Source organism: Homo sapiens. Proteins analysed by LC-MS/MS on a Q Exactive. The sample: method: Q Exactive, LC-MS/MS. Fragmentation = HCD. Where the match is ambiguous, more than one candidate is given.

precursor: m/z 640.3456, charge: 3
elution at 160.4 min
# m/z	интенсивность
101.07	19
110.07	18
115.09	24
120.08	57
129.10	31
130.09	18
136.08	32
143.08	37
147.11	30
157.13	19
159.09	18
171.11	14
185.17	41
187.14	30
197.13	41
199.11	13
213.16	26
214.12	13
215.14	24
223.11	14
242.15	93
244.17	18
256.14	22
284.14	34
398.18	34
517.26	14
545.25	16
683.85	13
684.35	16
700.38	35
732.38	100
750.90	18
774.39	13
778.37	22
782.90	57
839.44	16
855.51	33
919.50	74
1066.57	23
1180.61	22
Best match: AAVITPWNFPSAM[Oxidation]ITRK
Match confidence: very high
Modified residues: oxidation on M13 | Mass error: +0.8 ppm | Intensity explained: 86% | Protein match: Succinate-semialdehyde dehydrogenase, mitochondrial (ALDH5A1, P51649) | Residues: 198-214 | Protein's organism: Homo sapiens | Order taken from the database: P10-R16
Matched peaks: 115.09 is a2, 120.08 is Imm-F, 129.10 is y1-H2O, 130.09 is y1-NH3, 143.08 is b2, 147.11 is y1, 159.09 is Imm-W, 171.11 is int(AV), 185.17 is int(VI-CO), 187.14 is int(IT-CO), 197.13 is int(IT-H2O), 199.11 is int(TP), 213.16 is int(VI), 215.14 is int(IT), 242.15 is b3, 256.14 is int(PW-CO), 284.14 is int(PW), 398.18 is int(PWN), 545.25 is int(PWNF), 683.85 is y11^2, 684.35 is y11^2 M+1, 700.38 is y12-CH4SO^2, 732.38 is y12^2, 750.90 is y13-CH4SO^2, 774.39 is y13-NH3^2, 782.90 is y13^2, 839.44 is y14^2, 855.51 is y8-CH4SO, 919.50 is y8, 1066.57 is y9, 1180.61 is y10